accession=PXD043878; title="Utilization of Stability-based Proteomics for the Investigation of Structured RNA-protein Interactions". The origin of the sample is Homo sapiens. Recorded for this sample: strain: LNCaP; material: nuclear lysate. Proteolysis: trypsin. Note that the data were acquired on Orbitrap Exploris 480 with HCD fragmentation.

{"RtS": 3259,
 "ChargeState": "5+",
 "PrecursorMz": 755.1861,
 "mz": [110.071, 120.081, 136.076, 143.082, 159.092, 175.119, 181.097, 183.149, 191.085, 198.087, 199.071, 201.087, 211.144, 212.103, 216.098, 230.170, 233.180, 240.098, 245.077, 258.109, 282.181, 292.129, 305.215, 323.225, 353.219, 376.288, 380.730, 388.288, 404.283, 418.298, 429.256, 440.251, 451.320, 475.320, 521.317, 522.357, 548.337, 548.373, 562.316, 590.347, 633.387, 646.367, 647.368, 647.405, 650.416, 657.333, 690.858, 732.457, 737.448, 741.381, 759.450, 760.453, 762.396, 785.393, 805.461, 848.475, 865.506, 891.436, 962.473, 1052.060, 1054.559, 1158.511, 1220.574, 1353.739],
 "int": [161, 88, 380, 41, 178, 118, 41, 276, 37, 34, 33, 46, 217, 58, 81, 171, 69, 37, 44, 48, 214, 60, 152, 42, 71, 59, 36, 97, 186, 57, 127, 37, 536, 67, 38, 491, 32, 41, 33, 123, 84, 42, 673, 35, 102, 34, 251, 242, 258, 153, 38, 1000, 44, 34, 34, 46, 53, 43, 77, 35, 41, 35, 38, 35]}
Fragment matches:
451.32: y1 +K[TMTpro]
522.36: y2 +A
650.42: y3 +Q
737.45: y4 +S
865.51: y5 +Q
404.28: b1 +[TMTpro]-V
475.32: b2 +A
590.35: b3 +D
647.37: b4 +G
760.45: b5 +L
633.39: y3-NH3
848.48: y5-NH3
376.29: a1
732.46: a5
143.08: int. AA
183.15: int. LP-CO
198.09: int. QS-H2O
211.14: int. LP
216.10: int. QS
240.10: int. QE-H2O
245.08: int. ED
258.11: int. QE
282.18: int. PLA
292.13: int. QY
353.22: int. PLAA
440.25: int. PLAAS
136.08: immonium Y
305.22: cleaved tag
Leading candidate: [TMTpro]-VADGLPLAASMQEDEQSGRDLQQYQSQAK[TMTpro] (prob. 0.90)
Modifications: a TMTpro tag on the N-terminus and a TMTpro tag on K29
Chemical formula: C147[13C]14H261N41[15N]4O56S
Calculated monoisotopic mass: 3770.9031 Da
Error: -2.4 ppm
Share of listed intensity explained: 69%
Bond coverage: 10 of 28
Source protein: Vesicle-trafficking protein SEC22b (SEC22B, O75396)
Species: Homo sapiens
Residues the ladder does not order: P6-Y24